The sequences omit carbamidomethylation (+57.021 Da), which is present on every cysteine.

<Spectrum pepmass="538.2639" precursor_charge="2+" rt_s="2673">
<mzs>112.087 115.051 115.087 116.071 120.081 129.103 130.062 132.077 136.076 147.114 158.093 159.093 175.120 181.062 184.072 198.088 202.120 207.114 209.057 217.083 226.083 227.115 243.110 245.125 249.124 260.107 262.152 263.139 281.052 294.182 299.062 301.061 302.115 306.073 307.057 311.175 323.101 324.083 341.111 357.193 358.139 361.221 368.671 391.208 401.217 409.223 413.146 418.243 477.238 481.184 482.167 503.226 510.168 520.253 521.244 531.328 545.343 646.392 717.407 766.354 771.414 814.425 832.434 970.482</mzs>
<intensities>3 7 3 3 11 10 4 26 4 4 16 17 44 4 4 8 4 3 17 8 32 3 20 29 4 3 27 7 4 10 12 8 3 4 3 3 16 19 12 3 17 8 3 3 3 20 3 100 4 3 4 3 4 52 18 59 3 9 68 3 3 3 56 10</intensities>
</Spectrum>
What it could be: {"NQDWLGVSR with an M+1 precursor": "good"}
Molecular formula: C46H71N15O15 | Monoisotopic mass: 1073.5254 Da | Share of listed intensity explained: 59% | Bond coverage: 7 of 8 | Protein match: Melanocyte protein PMEL (PMEL, P40967) | Location: 29-37 | Taxon: Homo sapiens | Neutral mass: 1074.513 Da (M+1 peak) | Residues whose order the peaks leave open: N1-Q2
Peak annotations: 175.120: y1 | 262.152: y2 | 361.221: y3 | 418.243: y4 | 531.328: y5 | 717.407: y6 | 832.434: y7 | 243.110: b2 | 358.139: b3 | 158.093: y1-NH3 | 245.125: y2-NH3 | 401.217: y4-NH3 | 814.425: y7-H2O | 226.083: b2-NH3 | 341.111: b3-NH3 | 302.115: internal DW | 357.193: internal WLG | 112.087: imm. R-NH3 | 159.093: imm. W

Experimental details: The sample under study is from Homo sapiens. Digested with trypsin. Dissociation method: HCD.